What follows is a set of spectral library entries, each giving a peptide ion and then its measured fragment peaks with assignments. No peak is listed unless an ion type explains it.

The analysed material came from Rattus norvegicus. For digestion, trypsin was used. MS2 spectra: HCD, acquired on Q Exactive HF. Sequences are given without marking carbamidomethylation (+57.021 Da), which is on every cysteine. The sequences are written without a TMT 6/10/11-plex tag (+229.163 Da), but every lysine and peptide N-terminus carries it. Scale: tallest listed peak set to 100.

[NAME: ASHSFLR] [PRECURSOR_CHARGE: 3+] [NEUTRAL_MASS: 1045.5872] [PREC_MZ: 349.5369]
Product m/z	intensity	Ion
110.072	100	Imm-H
112.087	6	Imm-R-NH3
120.081	36	Imm-F
158.093	9	y1-NH3
175.119	35	y1
197.104	2	internal-SH-CO
207.113	9	internal-SF-CO
225.099	2	internal-SH
230.171	10	cleaved tag
235.108	8	internal-SF
254.149	3	b3-H2O^2
263.153	11	b3^2
271.176	9	y2-NH3
273.213	7	a1
288.203	14	y2
297.665	3	b4-H2O^2
301.208	22	b1
306.669	5	b4^2
321.179	4	y5-H2O^2
330.188	2	y5^2
343.533	14	p-H2O^3
360.245	15	a2
364.696	2	y6-H2O^2
370.229	9	b2-H2O
388.239	49	b2
435.273	20	y3
497.304	3	a3
504.294	3	y4-H2O
522.304	43	y4
525.301	4	b3
612.333	2	b4
659.365	2	y5
How sure: near certain

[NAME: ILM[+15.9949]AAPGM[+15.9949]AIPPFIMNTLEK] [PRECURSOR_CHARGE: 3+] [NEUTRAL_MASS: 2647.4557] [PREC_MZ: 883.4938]
Product m/z	intensity	Ion
120.081	10	Imm-F
230.171	16	cleaved tag
302.117	29	internal-PGM[+15.9949]
342.183	6	internal-PPF
343.254	7	b1
373.155	36	internal-APGM[+15.9949]
376.277	34	y1
455.266	11	internal-IPPF
505.319	11	y2
618.404	11	y3
674.412	18	b4
681.451	12	b5-CH4SO
709.900	76	y10^2
717.457	7	a5
745.449	100	b5
833.493	10	y5
899.523	7	b7
964.536	9	y6
1053.591	12	b9-CH4SO
1077.607	8	y7
1117.595	22	b9
1166.676	11	b10-CH4SO
1224.690	6	y8
1230.677	22	b10
1418.791	53	y10
How sure: near certain

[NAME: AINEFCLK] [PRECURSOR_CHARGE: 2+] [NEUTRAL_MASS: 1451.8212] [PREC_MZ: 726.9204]
Product m/z	intensity	Ion
120.081	9	Imm-F
230.171	100	cleaved tag
273.212	11	a1
301.209	27	b1
376.276	48	y1
386.298	6	a2
414.292	16	b2
489.361	11	y2
528.336	7	b3
649.390	10	y3
657.380	11	b4
717.914	7	p-H2O^2
718.409	15	p-NH3^2
796.451	12	y4
804.448	9	b5
925.513	5	y5
964.472	8	b6
1039.542	14	y6
1152.640	9	y7
How sure: near certain

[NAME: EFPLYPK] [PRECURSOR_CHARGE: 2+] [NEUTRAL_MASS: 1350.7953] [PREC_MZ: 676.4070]
Product m/z	intensity	Ion
120.081	14	Imm-F
136.076	21	Imm-Y
230.171	100	cleaved tag
331.219	11	a1
359.212	41	b1
376.276	63	y1
473.331	78	y2
478.287	9	a2
506.281	33	b2
636.395	14	y3
716.420	14	b4
846.531	26	y5
851.485	8	a5
879.484	19	b5
993.604	11	y6
How sure: near certain

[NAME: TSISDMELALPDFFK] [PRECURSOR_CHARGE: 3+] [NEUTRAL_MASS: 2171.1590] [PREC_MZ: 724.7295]
Product m/z	intensity	Ion
102.056	12	Imm-E
104.053	17	Imm-M
120.081	6	Imm-F
185.092	8	internal-PD-CO
213.087	22	internal-PD
230.171	10	cleaved tag
261.091	7	internal-ME
360.155	15	internal-PDF
376.276	32	y1
441.751	17	y5^2
498.295	4	y6^2
523.347	22	y2
531.336	8	b3
618.372	6	b4
670.414	32	y3
733.394	37	b5
785.438	15	y4
864.438	21	b6
882.494	100	y5
965.481	3	a7
993.477	71	b7
1066.608	4	y7
1106.572	14	b8
1177.600	26	b9
1290.682	7	b10
How sure: near certain

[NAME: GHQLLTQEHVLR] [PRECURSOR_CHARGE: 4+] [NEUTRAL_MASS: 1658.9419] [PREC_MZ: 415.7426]
Product m/z	intensity	Ion
101.072	64	Imm-Q
102.056	13	Imm-E
110.072	100	Imm-H
112.087	6	Imm-R-NH3
158.093	5	y1-NH3
175.119	44	y1
187.144	10	internal-LT-CO
197.129	16	internal-LT-H2O
199.181	20	internal-LL-CO
209.140	5	internal-HV-CO
212.629	25	b2^2
215.140	6	internal-LT
227.176	6	internal-LL
230.114	13	internal-TQ
230.170	19	cleaved tag
237.134	5	internal-HV
259.197	5	a1
262.666	30	y4^2
271.176	5	y2-NH3
276.658	58	b3^2
287.192	30	b1
288.203	41	y2
333.201	23	b4^2
382.217	10	y6-H2O^2
382.709	12	y6-NH3^2
387.271	56	y3
389.742	5	b5^2
396.255	40	a2
411.486	5	p-NH3^4
411.737	5	p-NH3^4 iso1
424.251	90	b2
431.262	11	b6-H2O^2
441.744	25	y7^2
498.284	14	y8^2
524.331	54	y4
552.311	21	b3
635.360	6	y5-H2O
653.374	31	y5
665.391	8	b4
764.402	9	y6-NH3
781.433	23	y6
882.480	29	y7
995.558	6	y8
How sure: near certain